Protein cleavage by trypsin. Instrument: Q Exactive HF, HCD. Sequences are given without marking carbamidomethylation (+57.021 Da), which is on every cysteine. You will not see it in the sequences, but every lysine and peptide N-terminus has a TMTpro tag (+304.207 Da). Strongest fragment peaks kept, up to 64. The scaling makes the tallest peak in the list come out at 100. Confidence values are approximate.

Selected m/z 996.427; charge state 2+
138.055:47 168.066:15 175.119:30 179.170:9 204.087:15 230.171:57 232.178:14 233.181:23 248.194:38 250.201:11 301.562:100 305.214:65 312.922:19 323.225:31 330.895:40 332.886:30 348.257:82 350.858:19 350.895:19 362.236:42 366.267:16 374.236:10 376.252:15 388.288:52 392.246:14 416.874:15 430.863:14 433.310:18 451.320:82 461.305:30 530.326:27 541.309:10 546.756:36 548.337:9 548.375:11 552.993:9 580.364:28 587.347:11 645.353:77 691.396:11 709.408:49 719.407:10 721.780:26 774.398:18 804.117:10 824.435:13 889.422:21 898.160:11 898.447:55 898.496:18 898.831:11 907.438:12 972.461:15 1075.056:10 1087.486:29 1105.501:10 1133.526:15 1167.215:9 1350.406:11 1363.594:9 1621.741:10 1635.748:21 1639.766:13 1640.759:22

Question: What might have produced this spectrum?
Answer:
* GVS[+79.9663]DEDT[+79.9663]DEEK (almost certain, 99%)

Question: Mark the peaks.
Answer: {"451.320": "y1+", "580.364": "y2+", "709.408": "y3+", "824.435": "y4+", "362.236": "b1+", "461.305": "b2+", "691.396": "y3-H2O+", "530.326": "b3-H3PO4+", "645.353": "b4-H3PO4+", "774.398": "b5-H3PO4+", "889.422": "b6-H3PO4+", "433.310": "a2+", "305.214": "intact tag"}

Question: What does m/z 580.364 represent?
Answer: m/z 580.364 is y2+: the last 2 residues (EK), charge 1+.

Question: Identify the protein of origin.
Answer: Rab GTPase-activating protein 1 (Rabgap1, A2AWA9), residues 985 to 995.